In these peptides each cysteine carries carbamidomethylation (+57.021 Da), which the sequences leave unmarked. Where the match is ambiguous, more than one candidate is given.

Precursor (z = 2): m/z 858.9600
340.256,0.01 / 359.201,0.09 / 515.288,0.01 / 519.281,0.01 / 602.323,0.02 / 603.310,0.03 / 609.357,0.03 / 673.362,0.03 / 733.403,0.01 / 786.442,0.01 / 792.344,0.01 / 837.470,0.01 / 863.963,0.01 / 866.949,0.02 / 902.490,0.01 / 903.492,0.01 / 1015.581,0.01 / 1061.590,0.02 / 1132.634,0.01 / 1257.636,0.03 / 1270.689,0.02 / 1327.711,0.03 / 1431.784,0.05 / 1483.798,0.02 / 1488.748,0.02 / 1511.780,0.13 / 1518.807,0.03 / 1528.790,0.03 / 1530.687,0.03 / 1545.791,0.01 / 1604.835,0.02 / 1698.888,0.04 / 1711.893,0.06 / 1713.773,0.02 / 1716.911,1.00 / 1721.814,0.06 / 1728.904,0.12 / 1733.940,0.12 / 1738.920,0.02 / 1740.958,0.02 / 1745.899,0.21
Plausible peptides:
#1 TPSPLILDQNYINTK (90%)
Modified residues: none
Monoisotopic mass: 1715.9094 Da
Precursor error: -2.3 ppm
Matched intensity: 46%
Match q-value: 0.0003
Protein match: Cyclin-L1 (Ccnl1, Q52KE7)
Protein's organism: Mus musculus
What each peak is:
1431.784: y(12)
1518.807: y(13)
609.357: b(6)
837.470: b(8)
602.323: y(10)-H2O^2
1716.911: prec

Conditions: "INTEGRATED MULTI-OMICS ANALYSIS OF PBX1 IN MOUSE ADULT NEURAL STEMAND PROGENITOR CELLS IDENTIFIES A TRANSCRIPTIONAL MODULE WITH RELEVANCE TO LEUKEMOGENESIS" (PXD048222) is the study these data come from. This one is from Mus musculus. Enzyme: trypsin. Analysis was carried out on timsTOF Pro 2. Fragment m/z values are singly charged equivalents where a charge could be assigned, and as recorded otherwise.